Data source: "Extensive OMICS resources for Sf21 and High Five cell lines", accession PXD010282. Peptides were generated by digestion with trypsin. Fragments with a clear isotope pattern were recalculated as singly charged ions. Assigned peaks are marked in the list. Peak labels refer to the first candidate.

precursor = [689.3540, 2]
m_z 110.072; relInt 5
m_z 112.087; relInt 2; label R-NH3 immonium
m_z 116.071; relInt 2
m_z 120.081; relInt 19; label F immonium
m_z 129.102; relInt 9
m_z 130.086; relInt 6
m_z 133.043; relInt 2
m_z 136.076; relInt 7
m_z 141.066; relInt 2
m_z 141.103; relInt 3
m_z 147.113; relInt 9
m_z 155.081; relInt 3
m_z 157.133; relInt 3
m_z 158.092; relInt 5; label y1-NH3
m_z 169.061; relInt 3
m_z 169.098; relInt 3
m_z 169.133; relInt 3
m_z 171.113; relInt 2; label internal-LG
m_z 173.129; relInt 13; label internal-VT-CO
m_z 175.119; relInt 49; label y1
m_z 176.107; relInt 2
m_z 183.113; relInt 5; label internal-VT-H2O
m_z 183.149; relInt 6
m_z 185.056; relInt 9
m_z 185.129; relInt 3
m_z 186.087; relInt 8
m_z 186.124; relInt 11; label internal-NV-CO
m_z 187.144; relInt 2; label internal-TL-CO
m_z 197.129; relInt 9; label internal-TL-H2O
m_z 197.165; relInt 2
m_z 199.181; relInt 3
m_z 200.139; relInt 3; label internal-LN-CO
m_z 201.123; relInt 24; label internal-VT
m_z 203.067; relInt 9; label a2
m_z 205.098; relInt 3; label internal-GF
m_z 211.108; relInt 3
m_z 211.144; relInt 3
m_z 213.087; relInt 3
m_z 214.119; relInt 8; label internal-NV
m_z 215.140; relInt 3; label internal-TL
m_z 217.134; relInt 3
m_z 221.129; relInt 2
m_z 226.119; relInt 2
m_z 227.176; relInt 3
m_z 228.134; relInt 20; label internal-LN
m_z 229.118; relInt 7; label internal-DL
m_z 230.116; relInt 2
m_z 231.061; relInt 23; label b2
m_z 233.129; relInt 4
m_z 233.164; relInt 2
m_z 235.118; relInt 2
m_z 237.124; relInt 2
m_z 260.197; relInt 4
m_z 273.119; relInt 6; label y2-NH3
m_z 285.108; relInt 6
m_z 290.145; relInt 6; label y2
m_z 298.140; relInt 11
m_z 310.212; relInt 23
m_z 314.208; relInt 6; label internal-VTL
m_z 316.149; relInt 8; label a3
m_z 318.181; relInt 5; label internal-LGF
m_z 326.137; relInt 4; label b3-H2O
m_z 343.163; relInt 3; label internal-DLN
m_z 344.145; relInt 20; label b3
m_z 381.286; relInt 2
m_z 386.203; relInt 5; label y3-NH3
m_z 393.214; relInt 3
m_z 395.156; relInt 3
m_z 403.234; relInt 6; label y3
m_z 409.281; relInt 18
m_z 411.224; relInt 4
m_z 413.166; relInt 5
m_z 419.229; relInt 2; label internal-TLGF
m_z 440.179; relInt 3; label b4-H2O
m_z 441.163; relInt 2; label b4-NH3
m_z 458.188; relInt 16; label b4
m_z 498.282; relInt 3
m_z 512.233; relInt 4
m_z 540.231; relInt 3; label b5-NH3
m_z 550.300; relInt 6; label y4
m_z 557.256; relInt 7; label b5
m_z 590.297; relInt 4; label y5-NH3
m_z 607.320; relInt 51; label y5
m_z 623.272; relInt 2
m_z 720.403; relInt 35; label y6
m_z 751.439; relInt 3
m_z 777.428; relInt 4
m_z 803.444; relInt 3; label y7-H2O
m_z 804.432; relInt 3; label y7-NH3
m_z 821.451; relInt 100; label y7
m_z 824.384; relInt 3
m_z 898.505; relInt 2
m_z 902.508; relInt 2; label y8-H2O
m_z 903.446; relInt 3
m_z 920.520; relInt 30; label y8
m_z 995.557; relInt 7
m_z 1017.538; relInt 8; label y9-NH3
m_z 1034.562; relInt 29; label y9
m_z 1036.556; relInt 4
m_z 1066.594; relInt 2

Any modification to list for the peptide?
Nope.

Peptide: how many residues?
12 residues in total.

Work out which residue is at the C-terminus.
It is arginine (R).

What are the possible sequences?
DDLNVTLGFLDR
Probability: 0.99
Not ruled out: -

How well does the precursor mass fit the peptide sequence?
The mass error is -0.1 ppm, as the calculated m/z is 689.3541.

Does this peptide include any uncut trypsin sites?
Missed cleavages: none.